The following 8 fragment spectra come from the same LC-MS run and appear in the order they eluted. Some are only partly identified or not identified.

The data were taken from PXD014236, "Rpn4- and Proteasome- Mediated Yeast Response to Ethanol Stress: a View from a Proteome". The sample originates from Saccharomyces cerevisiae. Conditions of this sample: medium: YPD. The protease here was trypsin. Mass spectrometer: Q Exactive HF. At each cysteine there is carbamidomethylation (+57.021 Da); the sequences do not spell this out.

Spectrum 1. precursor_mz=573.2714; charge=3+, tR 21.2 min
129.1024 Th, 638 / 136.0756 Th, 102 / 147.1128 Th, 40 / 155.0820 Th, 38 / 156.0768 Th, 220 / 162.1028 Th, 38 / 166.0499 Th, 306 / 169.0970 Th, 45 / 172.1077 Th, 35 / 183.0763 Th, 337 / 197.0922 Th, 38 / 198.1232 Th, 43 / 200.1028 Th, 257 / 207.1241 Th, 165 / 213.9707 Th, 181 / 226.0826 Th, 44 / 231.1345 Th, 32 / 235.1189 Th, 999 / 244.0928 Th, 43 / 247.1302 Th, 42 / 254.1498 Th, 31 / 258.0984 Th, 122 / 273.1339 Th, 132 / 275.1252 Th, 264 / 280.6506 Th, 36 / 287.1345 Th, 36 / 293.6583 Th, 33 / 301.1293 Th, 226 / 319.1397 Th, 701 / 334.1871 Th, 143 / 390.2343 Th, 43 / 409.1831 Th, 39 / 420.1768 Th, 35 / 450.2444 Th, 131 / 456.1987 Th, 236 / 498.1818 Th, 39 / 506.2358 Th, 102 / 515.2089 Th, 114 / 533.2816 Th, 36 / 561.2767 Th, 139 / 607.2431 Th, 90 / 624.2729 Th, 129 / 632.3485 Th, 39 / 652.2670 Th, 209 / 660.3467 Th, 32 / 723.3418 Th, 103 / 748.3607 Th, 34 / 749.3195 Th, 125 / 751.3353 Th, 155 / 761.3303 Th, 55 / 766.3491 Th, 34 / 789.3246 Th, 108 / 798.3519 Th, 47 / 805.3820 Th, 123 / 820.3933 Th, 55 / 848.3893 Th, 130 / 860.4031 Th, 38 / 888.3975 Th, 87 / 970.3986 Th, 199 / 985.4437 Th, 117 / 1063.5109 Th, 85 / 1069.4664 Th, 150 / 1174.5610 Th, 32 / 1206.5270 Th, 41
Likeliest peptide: AQSKPHVGDENVHHY [almost certain, 99%]
Elemental formula: C74H108N24O24
Calculated monoisotopic mass: 1716.7968 Da
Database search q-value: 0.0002
Peak annotations:
- 319.1397: y2
- 183.0763: b2-17
- 200.1028: b2
- 456.1987: y3
- 301.1293: y2-18
- 970.3986: y8
- 1069.4664: y9
- 334.1871: PHV internal
- 450.2444: SKPH internal
- 506.2358: PHVGD internal
- 136.0756: immonium Y
- 798.3519: y6
- 1206.5270: y10
- 409.1831: HVGD internal
- 287.1345: b3
- 172.1077: a2

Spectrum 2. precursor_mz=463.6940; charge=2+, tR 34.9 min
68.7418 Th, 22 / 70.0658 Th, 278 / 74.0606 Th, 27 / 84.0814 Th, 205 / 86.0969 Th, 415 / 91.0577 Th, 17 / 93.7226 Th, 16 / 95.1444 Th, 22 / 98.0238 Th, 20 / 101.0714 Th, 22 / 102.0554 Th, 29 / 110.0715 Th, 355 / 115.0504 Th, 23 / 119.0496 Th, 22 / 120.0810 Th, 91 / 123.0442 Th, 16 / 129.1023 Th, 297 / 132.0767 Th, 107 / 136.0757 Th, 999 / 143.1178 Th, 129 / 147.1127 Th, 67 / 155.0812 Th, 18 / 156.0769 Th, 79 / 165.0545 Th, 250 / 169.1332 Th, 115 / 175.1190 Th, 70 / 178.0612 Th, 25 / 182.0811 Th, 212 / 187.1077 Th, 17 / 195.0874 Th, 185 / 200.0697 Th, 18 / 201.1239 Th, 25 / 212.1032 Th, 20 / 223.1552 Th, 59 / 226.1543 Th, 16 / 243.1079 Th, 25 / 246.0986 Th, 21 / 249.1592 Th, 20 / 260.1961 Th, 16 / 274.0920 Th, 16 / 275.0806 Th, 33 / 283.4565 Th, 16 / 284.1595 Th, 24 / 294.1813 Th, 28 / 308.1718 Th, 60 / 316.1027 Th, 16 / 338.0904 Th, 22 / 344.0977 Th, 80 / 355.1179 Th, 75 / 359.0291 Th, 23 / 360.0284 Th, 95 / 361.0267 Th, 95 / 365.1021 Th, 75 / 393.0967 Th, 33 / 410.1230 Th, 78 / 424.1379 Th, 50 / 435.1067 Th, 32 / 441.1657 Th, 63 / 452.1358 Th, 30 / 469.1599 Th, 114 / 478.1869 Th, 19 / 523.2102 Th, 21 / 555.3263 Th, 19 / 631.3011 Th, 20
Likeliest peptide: no confident match

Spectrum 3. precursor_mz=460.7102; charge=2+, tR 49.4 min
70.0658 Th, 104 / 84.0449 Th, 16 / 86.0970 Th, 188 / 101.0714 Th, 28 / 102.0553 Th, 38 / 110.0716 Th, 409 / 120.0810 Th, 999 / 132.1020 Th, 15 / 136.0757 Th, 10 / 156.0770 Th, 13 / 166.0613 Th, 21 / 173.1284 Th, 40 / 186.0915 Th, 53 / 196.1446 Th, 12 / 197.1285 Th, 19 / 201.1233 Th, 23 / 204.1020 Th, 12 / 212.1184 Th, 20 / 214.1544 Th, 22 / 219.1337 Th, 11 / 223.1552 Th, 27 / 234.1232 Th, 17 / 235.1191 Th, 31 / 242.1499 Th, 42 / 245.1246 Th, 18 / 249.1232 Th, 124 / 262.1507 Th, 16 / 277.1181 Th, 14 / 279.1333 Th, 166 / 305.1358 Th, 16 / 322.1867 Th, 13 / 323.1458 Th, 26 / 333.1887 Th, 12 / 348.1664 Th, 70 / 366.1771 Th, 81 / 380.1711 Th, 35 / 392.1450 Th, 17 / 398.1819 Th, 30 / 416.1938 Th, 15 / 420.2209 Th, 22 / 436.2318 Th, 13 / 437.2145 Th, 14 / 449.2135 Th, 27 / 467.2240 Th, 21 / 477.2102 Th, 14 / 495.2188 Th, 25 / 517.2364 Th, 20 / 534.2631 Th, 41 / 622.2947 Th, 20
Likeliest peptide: unassigned

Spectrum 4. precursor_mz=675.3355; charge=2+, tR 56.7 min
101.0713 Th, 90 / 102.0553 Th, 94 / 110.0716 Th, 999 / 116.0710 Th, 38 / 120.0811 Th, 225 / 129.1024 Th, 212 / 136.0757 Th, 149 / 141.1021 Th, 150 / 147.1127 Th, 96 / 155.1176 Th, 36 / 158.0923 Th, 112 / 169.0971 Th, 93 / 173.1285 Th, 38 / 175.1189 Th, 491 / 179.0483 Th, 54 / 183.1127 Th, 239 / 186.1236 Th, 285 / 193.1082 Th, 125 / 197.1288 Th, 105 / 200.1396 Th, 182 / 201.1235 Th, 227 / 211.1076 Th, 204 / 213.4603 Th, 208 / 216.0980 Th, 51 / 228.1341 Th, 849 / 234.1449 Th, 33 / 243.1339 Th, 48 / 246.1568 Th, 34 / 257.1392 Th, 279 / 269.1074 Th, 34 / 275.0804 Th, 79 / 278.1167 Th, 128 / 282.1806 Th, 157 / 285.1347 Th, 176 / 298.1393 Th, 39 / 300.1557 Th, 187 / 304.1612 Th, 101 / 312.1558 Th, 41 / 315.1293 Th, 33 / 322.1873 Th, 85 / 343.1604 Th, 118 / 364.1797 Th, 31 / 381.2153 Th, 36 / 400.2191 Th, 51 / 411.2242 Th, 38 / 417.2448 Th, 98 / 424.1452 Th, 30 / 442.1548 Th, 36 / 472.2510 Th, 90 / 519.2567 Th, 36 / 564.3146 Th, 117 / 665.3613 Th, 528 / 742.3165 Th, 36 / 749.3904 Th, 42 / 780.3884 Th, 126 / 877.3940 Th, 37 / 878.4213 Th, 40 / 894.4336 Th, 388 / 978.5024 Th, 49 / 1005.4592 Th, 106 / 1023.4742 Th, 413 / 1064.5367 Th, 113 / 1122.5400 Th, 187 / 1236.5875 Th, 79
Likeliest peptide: INVENDTFIER [almost certain, 99%]
Elemental formula: C58H92N16O21
Calculated monoisotopic mass: 1348.6623 Da
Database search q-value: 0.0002
Peak annotations:
- 228.1341: b2
- 665.3613: y5
- 175.1189: y1
- 1023.4742: y8
- 894.4336: y7
- 120.0811: immonium F
- 211.1076: b2-17
- 1122.5400: y9
- 200.1396: a2
- 780.3884: y6
- 343.1604: NVE internal
- 564.3146: y4
- 158.0923: y1-17
- 1005.4592: y8-18
- 304.1612: y2
- 417.2448: y3
- 102.0553: immonium E
- 1236.5875: y10
- 400.2191: y3-17
- 243.1339: IE internal

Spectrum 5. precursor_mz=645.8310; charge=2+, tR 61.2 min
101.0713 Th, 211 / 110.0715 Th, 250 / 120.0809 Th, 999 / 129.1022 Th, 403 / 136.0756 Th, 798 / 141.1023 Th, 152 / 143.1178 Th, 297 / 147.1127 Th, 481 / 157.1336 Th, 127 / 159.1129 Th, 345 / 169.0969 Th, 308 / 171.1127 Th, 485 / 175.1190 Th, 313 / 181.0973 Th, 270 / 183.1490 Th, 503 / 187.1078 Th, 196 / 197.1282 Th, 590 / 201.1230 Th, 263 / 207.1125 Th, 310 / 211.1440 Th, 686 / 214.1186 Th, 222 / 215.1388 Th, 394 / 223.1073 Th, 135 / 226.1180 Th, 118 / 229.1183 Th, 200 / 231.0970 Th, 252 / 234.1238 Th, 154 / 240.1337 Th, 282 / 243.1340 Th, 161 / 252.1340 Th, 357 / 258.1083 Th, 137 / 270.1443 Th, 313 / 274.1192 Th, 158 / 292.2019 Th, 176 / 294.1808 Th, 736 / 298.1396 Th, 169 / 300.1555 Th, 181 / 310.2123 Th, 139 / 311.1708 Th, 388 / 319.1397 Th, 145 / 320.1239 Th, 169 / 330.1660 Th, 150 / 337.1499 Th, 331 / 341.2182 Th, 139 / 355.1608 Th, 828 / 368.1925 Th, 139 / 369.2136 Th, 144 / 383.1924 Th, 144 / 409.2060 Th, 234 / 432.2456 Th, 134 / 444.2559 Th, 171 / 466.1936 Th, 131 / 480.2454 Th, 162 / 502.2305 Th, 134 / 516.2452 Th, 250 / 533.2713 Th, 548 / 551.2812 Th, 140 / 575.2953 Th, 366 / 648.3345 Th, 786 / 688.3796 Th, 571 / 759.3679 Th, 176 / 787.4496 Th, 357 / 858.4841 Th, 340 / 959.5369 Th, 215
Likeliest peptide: LGLTEEPAADFK [almost certain, 99%]
Elemental formula: C58H91N13O20
Calculated monoisotopic mass: 1289.6503 Da
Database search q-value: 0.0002
Peak annotations:
- 120.0809: immonium F
- 355.1608: PAAD internal
- 648.3345: y6
- 294.1808: y2
- 533.2713: y5-18
- 171.1127: b2
- 147.1127: y1
- 129.1022: y1-18
- 143.1178: a2
- 240.1337: PAA internal
- 409.2060: y3
- 759.3679: y7-18
- 298.1396: EPA internal
- 480.2454: y4
- 551.2812: y5
- 258.1083: AAD internal
- 502.2305: PAADF internal

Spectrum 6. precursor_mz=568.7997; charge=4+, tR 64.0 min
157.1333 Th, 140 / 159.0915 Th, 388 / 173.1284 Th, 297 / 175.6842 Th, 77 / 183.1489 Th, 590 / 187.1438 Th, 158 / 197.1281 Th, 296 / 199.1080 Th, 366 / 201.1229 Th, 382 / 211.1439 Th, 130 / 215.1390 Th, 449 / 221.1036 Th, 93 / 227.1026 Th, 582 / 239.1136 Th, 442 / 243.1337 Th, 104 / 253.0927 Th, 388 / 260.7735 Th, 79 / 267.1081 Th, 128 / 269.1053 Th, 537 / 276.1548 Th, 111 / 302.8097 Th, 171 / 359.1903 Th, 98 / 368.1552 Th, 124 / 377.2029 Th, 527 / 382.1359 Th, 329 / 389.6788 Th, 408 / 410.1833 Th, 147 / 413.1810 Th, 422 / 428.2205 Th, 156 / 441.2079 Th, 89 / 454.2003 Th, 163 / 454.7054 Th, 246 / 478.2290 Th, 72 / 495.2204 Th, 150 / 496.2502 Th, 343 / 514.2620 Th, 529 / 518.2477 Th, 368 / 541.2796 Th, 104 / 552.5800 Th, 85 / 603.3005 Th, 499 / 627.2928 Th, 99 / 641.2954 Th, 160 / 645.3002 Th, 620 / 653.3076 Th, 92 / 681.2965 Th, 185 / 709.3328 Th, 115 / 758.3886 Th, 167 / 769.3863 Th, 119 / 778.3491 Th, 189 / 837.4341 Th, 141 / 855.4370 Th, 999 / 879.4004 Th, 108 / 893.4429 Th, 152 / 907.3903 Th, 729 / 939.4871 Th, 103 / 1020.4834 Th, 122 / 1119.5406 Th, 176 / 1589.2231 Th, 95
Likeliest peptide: GIKPEWIDHEIVPIMHTEK [highly likely, 90%]
Elemental formula: C104H162N26O29S
Calculated monoisotopic mass: 2271.1722 Da
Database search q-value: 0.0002
Peak annotations:
- 855.4370: y7
- 645.3002: y5
- 514.2620: y4
- 377.2029: y3
- 603.3005: b10(2+)
- 413.1810: PEW internal
- 159.0915: immonium W
- 496.2502: y4-18
- 382.1359: DHE internal
- 778.3491: PEWIDH internal
- 758.3886: y6
- 641.2954: PEWID internal
- 428.2205: y7(2+)
- 495.2204: IDHE internal
- 837.4341: y7-18
- 368.1552: HTE internal
- 709.3328: PIMHTE internal
- 276.1548: y2
- 541.2796: KPEW internal
- 939.4871: b8
- 627.2928: y5-18
- 359.1903: y3-18

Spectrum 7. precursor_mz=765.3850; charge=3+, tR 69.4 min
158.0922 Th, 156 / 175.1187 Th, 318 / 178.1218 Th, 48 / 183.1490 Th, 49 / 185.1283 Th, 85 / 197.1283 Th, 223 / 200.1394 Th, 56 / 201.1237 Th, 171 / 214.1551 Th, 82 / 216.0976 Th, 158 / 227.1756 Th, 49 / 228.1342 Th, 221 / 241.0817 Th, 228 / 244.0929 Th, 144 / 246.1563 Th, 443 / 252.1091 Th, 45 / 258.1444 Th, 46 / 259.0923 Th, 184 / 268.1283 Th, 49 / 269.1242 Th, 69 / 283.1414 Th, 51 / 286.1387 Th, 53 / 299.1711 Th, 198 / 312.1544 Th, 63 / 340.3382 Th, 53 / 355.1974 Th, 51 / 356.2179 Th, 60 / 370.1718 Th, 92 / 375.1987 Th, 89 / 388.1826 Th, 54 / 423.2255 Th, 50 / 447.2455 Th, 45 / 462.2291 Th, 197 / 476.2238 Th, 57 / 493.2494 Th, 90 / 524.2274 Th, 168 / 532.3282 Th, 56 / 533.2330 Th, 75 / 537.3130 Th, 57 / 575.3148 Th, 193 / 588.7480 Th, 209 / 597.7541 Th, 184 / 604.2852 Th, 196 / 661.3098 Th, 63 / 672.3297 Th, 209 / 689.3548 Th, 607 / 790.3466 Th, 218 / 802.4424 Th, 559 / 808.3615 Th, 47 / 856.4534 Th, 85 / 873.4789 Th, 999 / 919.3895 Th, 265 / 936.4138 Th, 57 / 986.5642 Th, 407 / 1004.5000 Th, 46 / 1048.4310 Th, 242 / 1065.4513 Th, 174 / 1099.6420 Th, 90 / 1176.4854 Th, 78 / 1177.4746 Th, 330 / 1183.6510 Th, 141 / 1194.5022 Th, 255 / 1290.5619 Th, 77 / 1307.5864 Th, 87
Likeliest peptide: QINHQGEEEELIALNLSEAR as its M+1 isotope [almost certain, 99%]
Elemental formula: C96H157N29O36
Calculated monoisotopic mass: 2292.1346 Da
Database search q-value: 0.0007
Peak annotations:
- 873.4789: y8
- 689.3548: y6
- 802.4424: y7
- 246.1563: y2
- 986.5642: y9
- 1177.4746: b10-17
- 175.1187: y1
- 919.3895: b8-17
- 1194.5022: b10
- 1048.4310: b9-17
- 241.0817: EE-18 internal
- 228.1342: IN internal
- 790.3466: b7-17
- 672.3297: y6-17
- 588.7480: b10-18(2+)
- 299.1711: ALN internal
- 462.2291: y4
- 604.2852: b5-17
- 575.3148: y5
- 597.7541: b10(2+)
- 259.0923: EE internal
- 1065.4513: b9
- 201.1237: LS internal
- 524.2274: b9-18(2+)
- 158.0922: y1-17
- 493.2494: b4
- 1099.6420: y10
- 375.1987: y3
- 1307.5864: b11
- 185.1283: IA internal
- 856.4534: y8-17
- 214.1551: a2
- 1176.4854: b10-18
- 1290.5619: b11-17
- 533.2330: b9(2+)
- 661.3098: b6-17
- 356.2179: ELI internal
- 476.2238: b4-17
- 936.4138: b8
- 200.1394: IN-28 internal
- 227.1756: LI internal
- 252.1091: NH internal

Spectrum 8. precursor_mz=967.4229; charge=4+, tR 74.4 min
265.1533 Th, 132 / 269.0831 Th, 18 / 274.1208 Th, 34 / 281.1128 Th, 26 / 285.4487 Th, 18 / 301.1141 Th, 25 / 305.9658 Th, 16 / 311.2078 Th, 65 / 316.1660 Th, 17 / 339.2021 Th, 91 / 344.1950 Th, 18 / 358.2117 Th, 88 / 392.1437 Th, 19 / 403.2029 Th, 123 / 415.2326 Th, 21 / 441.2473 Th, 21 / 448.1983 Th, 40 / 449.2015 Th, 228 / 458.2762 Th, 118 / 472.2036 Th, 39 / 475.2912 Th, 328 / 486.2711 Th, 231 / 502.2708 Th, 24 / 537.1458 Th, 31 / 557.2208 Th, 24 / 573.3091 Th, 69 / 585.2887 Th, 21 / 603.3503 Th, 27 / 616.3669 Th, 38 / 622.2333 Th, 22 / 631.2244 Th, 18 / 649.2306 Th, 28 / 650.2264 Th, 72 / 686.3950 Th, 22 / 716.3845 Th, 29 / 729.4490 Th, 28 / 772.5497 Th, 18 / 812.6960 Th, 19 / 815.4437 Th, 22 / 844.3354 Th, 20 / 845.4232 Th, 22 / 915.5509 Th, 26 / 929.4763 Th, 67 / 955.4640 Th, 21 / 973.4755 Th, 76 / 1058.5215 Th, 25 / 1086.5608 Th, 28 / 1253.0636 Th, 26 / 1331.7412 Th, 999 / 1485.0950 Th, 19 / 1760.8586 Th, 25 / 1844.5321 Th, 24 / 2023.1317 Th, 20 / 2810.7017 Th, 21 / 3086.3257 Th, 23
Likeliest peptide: NFWSGFSSFDNAAENDSNDKDENSKENEIAVGGNR as its M+2 isotope [highly likely, 90%]
Elemental formula: C161H234N48O64
Calculated monoisotopic mass: 3863.6531 Da
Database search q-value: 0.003
Peak annotations:
- 403.2029: y4
- 573.3091: y6
- 929.4763: y9
- 448.1983: b3
- 1253.0636: y23(2+)
- 1058.5215: y10
- 502.2708: y5
- 686.3950: y7
- 815.4437: y8
- 585.2887: y11-17(2+)